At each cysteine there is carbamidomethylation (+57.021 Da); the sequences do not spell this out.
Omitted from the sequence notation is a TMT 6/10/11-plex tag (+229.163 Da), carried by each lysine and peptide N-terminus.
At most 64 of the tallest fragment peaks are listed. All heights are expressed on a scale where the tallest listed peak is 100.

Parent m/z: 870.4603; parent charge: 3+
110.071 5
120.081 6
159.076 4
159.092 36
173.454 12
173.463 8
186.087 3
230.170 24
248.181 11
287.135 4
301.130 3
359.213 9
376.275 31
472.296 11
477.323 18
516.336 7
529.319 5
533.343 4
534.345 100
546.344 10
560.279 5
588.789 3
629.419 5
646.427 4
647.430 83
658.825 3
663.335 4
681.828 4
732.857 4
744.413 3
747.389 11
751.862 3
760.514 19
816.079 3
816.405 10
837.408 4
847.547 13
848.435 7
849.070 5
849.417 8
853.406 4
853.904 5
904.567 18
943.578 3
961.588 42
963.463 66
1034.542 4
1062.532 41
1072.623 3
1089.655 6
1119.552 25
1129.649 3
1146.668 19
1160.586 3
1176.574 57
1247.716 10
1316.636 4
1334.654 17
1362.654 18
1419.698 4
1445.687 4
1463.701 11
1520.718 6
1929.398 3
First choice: EIGW[Dioxidation]TDVGGWTGQGGSILGTK
ID confidence: very likely
Other contenders: nothing close
Chemical formula: C110[13C]8H183N27[15N]2O37
Precursor error: +2.0 ppm
Matched intensity: 84%
Bond coverage: 20 of 20
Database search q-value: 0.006
Organism: Homo sapiens
Precursor neutral mass: 2608.359 Da
Order taken from the database: none
Labelled peaks: 159.076 is internal TG; 159.092 is W immonium; 186.087 is internal GQ; 230.170 is tag ion; 287.135 is internal TGQ; 301.130 is internal GGW; 359.213 is b1+; 376.275 is y1+; 472.296 is b2+; 477.323 is y2+; 516.336 is y3-H2O+; 529.319 is b3+; 534.345 is y3+; 629.419 is y4-H2O+; 647.430 is y4+; 747.389 is b4+; 760.514 is y5+; 847.547 is y6+; 848.435 is b5+; 904.567 is y7+; 943.578 is y8-H2O+; 961.588 is y8+; 963.463 is b6+; 1034.542 is a7+; 1062.532 is b7+; 1072.623 is y9-NH3+; 1089.655 is y9+; 1119.552 is b8+; 1129.649 is y10-NH3+; 1146.668 is y10+; 1176.574 is b9+; 1247.716 is y11+; 1334.654 is a10+; 1362.654 is b10+; 1445.687 is b11-H2O+; 1463.701 is b11+; 1520.718 is b12+

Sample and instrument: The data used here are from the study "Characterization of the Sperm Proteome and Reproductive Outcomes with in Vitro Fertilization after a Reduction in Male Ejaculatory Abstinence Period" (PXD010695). In terms of species, the sample is from Homo sapiens. Conditions of this sample: material: sperm from semen; clinical group: normal. enzyme=trypsin. Instrument used: Orbitrap Fusion. Fragmentation used: HCD.